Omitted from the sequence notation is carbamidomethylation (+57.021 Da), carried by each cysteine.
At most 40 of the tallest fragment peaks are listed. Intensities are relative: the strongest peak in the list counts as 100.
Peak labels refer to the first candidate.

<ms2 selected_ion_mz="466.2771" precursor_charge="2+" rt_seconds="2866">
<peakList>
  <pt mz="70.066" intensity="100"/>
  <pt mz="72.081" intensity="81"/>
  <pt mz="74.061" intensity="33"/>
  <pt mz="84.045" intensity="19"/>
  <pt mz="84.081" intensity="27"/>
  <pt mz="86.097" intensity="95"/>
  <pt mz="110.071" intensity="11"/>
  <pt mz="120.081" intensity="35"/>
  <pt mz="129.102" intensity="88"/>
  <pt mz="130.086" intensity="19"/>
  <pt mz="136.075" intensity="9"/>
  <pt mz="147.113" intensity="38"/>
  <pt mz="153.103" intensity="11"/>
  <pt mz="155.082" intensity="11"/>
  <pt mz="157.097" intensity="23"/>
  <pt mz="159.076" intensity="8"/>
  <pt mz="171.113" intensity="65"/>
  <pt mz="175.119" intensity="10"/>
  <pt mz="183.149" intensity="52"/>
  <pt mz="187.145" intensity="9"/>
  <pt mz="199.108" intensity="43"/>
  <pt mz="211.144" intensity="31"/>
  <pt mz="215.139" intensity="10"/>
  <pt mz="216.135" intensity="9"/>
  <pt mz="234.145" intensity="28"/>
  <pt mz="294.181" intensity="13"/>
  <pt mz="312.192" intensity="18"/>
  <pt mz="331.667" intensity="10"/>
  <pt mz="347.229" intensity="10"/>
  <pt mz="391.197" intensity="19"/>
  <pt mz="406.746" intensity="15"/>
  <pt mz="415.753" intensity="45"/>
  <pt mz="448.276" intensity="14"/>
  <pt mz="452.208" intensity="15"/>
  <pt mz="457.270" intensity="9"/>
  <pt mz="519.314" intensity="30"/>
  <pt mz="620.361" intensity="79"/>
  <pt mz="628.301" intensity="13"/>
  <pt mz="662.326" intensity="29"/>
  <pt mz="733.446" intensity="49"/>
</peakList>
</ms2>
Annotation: 70.066 = immonium P, 74.061 = a1, 84.081 = immonium K-NH3, 86.097 = immonium L/I, 129.102 = y1-H2O, 130.086 = y1-NH3, 147.113 = y1, 171.113 = a2, 183.149 = int(PL-CO), 187.145 = int(LT-CO), 199.108 = b2, 211.144 = int(PL), 215.139 = int(LT), 216.135 = y2-H2O, 234.145 = y2, 294.181 = b3-H2O, 312.192 = b3, 347.229 = y3, 406.746 = y8-H2O^2, 415.753 = y8^2, 448.276 = y4, 457.270 = parent-H2O^2, 519.314 = y5, 620.361 = y6, 733.446 = y7
Peptide call: TPLTATLSK
Reliability: secure, 99%
Molecular formula: C41H74N10O14
Mass error: +1.1 ppm
Bonds covered: 8 of 8
Protein match: Immunoglobulin heavy constant alpha 1 (IGHA1, P01876)
Organism: Homo sapiens
Measured neutral mass: 930.540 Da

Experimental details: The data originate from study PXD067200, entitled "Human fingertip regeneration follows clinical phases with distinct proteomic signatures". Biological source: Homo sapiens. Sample conditions: material: wound fluid; clinical group: fingertip amputation wound; treatment: silicone finger cap. The digestion used trypsin. Acquired on Q Exactive HF.